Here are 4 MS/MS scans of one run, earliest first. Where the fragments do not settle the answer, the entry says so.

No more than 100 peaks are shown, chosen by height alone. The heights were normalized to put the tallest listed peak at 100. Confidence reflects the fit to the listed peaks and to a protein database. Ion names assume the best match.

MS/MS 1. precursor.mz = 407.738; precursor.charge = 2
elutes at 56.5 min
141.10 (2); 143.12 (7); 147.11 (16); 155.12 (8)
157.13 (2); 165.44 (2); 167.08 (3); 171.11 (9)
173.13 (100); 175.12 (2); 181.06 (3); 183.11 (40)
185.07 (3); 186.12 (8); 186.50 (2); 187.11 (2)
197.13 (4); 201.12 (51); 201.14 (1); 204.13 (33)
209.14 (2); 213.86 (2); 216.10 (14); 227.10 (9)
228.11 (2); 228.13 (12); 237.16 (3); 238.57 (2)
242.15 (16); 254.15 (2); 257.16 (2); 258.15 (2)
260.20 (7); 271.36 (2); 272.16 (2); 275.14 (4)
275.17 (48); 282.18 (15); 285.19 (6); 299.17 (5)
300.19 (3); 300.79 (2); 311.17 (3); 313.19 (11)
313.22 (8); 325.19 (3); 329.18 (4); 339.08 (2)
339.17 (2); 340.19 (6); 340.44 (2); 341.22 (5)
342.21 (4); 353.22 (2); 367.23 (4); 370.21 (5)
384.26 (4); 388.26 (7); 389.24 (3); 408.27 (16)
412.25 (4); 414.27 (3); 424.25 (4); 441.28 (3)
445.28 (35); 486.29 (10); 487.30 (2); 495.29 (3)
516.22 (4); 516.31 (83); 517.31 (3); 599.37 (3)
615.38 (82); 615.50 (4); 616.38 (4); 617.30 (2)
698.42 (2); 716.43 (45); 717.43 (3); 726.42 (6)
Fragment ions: y1 (147.11) | y2 (260.20) | y3 (389.24) | y4 (486.29) | y5 (599.37) | y5 2+ (300.19) | b2 (216.10) | b3 (329.18) | b3-H2O (311.17) | y4 13C (487.30)
Rank 1: SQIPEIK (prob. 0.55); or ASIGPELK (prob. 0.35)
Probable co-eluting peptide: VTVAGLAGK (2+, m/z 408.25): b2 (201.12) | y2 (204.13) | y3 (275.17) | y4 (388.26) | y5 (445.28) | y6 (516.31) | y7 (615.38) | y8 (716.43)

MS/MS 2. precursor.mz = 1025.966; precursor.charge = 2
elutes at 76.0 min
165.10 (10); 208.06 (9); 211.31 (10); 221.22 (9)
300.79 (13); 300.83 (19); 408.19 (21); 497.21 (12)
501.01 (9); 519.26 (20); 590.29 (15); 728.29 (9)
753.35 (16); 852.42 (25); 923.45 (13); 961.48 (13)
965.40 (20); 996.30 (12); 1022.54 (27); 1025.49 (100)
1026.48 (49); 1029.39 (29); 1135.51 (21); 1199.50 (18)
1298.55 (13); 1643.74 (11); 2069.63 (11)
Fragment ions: y3 (408.19) | y10 (1029.39) | y12 (1199.50) | y13 (1298.55) | b5 (519.26) | b6 (590.29) | b7 (753.35) | b8 (852.42) | b9 (923.45) | b10 (1022.54) | b17 (1643.74) | y10-CH4SO (965.40) | y12-CH4SO (1135.51)
Rank 1: KGAFDAYVAVGGGSTM[+15.9949]DTC[+57.0215]K (prob. 0.90)
Calculated monoisotopic mass: 2049.9136 Da; Source protein: Hydroxyacid-oxoacid transhydrogenase, mitochondrial (Adhfe1, Q4QQW3)

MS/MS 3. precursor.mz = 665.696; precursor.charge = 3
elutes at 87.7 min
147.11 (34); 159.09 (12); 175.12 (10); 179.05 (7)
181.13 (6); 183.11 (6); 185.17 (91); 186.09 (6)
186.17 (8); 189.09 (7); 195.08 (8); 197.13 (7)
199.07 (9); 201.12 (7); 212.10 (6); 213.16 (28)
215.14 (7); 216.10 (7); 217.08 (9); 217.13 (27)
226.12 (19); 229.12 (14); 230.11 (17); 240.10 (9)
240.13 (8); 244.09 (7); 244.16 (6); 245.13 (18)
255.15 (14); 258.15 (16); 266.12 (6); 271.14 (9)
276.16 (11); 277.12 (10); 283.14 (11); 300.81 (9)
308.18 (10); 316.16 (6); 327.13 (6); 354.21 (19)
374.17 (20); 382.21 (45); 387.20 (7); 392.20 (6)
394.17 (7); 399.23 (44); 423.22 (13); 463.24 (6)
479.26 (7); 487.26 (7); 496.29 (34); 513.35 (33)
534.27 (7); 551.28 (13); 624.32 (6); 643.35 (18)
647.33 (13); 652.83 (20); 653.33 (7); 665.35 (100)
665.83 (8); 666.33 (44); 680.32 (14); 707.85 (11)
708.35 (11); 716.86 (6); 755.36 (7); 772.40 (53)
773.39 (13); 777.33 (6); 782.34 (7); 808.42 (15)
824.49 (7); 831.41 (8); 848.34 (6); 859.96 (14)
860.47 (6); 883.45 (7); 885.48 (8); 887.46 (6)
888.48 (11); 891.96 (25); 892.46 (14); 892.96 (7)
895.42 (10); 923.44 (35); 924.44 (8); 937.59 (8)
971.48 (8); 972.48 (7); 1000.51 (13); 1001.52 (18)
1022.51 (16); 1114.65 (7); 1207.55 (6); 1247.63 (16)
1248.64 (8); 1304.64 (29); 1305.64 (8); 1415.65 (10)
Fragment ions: y1 (147.11) | y2 (244.16) | y4 (513.35) | y16 2+ (891.96) | b2 (213.16) | y16-CH4SO 2+ (859.96) | y16-NH3 2+ (883.45) | a2 (185.17) | a2 13C (186.17) | y16-CH4SO 2+ 13C (860.47) | y16 2+ 13C (892.46)
Rank 1: IVTGGSDNHLILM[+15.9949]DLRPK (prob. 0.90)
Calculated monoisotopic mass: 1994.0619 Da; Source protein: Serine hydroxymethyltransferase (Shmt1, Q6TXG7)
Probable co-eluting peptide: KVGNPFELDTQQGPQVDKEQFEK (4+, m/z 666.09): y2 (276.16) | b4 (399.23) | y3 (423.22) | b5 (496.29) | y4 (551.28) | b6 (643.35) | y5 (680.32) | b7 (772.40) | y6 (808.42) | b8 (885.48) | b9 (1000.51) | y10 (1247.63) | y11 (1304.64)

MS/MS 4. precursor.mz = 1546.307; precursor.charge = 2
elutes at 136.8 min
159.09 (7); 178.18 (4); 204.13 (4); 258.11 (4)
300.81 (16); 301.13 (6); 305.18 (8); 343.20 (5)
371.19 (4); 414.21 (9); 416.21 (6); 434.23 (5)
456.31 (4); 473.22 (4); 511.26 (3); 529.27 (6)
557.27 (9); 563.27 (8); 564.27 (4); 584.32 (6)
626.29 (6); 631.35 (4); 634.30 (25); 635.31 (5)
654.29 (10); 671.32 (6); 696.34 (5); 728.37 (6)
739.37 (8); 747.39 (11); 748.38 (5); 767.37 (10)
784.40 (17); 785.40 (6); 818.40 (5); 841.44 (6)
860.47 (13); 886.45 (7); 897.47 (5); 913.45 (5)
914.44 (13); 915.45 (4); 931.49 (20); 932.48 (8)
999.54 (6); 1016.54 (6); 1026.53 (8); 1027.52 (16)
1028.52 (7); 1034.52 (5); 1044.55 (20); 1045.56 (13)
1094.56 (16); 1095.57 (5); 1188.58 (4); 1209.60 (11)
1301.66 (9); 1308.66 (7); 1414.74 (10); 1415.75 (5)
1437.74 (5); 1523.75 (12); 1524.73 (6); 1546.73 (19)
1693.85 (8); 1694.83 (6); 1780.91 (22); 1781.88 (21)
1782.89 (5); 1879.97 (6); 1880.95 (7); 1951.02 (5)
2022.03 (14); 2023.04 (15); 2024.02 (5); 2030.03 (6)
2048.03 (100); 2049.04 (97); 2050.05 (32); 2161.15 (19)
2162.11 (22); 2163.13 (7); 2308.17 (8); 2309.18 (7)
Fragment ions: y2 (204.13) | y3 (305.18) | y4 (434.23) | y5 (563.27) | y6 (634.30) | y7 (747.39) | y8 (860.47) | y10 (1094.56) | y11 (1209.60) | y12 (1308.66) | y14 (1523.75) | y16 (1693.85) | y17 (1780.91) | y18 (1879.97) | y19 (1951.02) | y20 (2048.03) | y21 (2161.15) | y22 (2308.17) | b3 (258.11) | b4 (371.19) | b5 (557.27) | b6 (671.32) | b7 (784.40) | b9 (1044.55) | y4-H2O (416.21) | y18-H2O 2+ (931.49) | y20-H2O (2030.03) | b6-NH3 (654.29) | b7-NH3 (767.37) | b8-H2O (913.45) | b8-NH3 (914.44) | b9-H2O (1026.53) | b9-NH3 (1027.52) | b14-H2O (1437.74) | a4 (343.20) | int WN (301.13) | int LWN (414.21) | immonium W (159.09) | y5 13C (564.27) | y6 13C (635.31) | b7 13C (785.40) | b8-NH3 13C (915.45) | b9-NH3 13C (1028.52) | b9 13C (1045.56) | y10 13C (1095.57) | y20 13C (2049.04) | y20 13C2 (2050.05) | y22 13C (2309.18)
Rank 1: AEGLWNLFLPAVSGLSQVDYALIAEETGK (prob. 0.99)
Calculated monoisotopic mass: 3090.5914 Da; Source protein: Acyl-CoA dehydrogenase family member 11 (Acad11, B3DMA2)

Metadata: Sample organism: Rattus norvegicus. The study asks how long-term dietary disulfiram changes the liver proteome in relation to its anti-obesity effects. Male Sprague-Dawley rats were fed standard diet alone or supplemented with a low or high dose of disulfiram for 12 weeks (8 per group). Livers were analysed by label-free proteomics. Sample details: strain: Sprague-Dawley; material: liver; treatment: disulfiram; dose: 100 mg/kg body weight; medium: standard diet; time: 12 weeks. The digest was prepared with trypsin. The peptide ions were fragmented by HCD; the mass spectrometer was Q Exactive.